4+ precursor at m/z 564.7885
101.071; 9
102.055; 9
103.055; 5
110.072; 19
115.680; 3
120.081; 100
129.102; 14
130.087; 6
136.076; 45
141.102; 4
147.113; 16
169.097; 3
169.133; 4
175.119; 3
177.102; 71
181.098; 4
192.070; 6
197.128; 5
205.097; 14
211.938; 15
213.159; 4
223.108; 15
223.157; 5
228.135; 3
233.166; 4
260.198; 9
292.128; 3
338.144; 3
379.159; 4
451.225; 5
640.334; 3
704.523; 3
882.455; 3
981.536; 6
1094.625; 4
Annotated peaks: 147.113: y(1) +K, 260.198: y(2) +I, 640.334: y(5) +HQD, 882.455: y(7) +LE, 981.536: y(8) +V, 1094.625: y(9) +I, 205.097: b(2) +GF, 129.102: y(1)-H2O, 130.087: y(1)-NH3, 177.102: a(2), 213.159: int(IV), 292.128: int(YQ), 338.144: int(AEH), 379.159: int(SYQ), 101.071: Imm-Q, 102.055: Imm-E, 110.072: Imm-H, 120.081: Imm-F, 136.076: Imm-Y
Candidate sequences:
  GFESYQIAEHIVLEHQDIK, probability 90%
Modifications: none | Elemental formula: C102H154N26O32 | Monoisotopic mass: 2255.1222 Da | Error: +1.2 ppm | Explained intensity: 80% | Source protein: Intracellular exo-alpha-(1->5)-L-arabinofuranosidase 1 (abfA, P94531) | Position in protein: 439-457 | Species: Bacillus subtilis | Order not shown by the fragments: G1-F2, E3-H10, L13-E14, H15-D17

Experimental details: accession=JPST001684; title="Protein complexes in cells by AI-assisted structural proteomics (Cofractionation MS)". The origin of the sample is Bacillus subtilis subsp. subtilis str. 168. Recorded for this sample: strain: 168. Digestion was done with trypsin. The spectra were recorded on Q Exactive.